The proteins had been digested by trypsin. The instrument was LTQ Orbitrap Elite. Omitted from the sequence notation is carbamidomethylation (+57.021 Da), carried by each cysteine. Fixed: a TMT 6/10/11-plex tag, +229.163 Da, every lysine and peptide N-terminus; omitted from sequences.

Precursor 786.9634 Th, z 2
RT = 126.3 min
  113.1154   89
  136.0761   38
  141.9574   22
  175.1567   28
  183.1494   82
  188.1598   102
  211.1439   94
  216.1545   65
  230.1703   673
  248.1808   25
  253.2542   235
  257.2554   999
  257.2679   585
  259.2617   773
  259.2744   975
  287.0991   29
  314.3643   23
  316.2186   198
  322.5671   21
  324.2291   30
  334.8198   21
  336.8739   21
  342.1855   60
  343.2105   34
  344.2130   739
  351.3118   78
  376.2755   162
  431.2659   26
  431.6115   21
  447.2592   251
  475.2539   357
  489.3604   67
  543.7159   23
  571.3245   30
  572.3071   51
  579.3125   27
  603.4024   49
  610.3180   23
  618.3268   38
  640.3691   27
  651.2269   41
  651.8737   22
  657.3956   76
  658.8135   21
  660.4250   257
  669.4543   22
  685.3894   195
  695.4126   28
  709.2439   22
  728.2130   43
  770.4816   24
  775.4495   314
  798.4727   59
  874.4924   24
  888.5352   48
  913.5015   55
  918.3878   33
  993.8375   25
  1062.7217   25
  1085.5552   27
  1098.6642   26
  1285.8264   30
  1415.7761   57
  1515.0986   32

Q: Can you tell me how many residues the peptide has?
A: It contains 10 residues.

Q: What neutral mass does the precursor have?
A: Evaluating 2 × (m/z − 1.00728) gives 1571.912 Da.

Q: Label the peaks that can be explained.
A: 376.2755 [y1 +K], 489.3604 [y2 +L], 603.4024 [y3 +N], 660.4250 [y4 +G], 775.4495 [y5 +N[Deamidated]], 888.5352 [y6 +I], 1098.6642 [y8 +PL], 344.2130 [b1 +N], 475.2539 [b2 +M], 572.3071 [b3 +P], 685.3894 [b4 +L], 798.4727 [b5 +I], 913.5015 [b6 +N[Deamidated]], 316.2186 [a1], 447.2592 [a2], 657.3956 [a4], 770.4816 [a5], 287.0991 [int. N[Deamidated]GN], 324.2291 [int. PLI], 342.1855 [int. MPL], 610.3180 [int. PLIN[Deamidated]GN], 230.1703 [cleaved tag]

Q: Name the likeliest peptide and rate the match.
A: NMPLIN[Deamidated]GNLK
Posterior probability: 99%
Competing matches: none

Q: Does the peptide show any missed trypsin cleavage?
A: No missed sites.